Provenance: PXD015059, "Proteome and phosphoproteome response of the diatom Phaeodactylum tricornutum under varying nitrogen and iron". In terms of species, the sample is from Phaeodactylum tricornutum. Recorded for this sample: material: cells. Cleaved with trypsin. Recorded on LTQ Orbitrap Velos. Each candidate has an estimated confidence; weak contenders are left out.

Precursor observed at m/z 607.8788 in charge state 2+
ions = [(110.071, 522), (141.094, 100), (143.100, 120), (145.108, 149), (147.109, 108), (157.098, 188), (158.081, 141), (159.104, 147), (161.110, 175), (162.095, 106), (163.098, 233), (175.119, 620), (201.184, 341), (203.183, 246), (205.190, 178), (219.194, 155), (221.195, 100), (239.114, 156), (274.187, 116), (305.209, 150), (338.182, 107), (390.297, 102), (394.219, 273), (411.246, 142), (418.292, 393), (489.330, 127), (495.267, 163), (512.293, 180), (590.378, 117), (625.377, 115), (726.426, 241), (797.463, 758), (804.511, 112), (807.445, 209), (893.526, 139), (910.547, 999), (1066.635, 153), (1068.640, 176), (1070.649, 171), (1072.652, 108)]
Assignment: [iTRAQ8plex]-IATITHVR
Posterior probability: 0.99
Formula: C47[13C]7H95N16[15N]O14; Theoretical neutral mass: 1213.7450 Da; Intensity explained: 48%; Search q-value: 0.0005; Organism: Phaeodactylum tricornutum; Measured neutral mass: 1213.743 Da; Residues the ladder does not order: none
Fragment assignments:
  110.071 imm(H)
  175.119 y1
  239.114 int(TH)
  274.187 y2
  338.182 int(THV)
  390.297 a1
  394.219 y3-NH3
  411.246 y3
  418.292 b1
  489.330 b2
  495.267 y4-NH3
  512.293 y4
  590.378 b3
  625.377 y5
  726.426 y6
  797.463 y7
  804.511 b5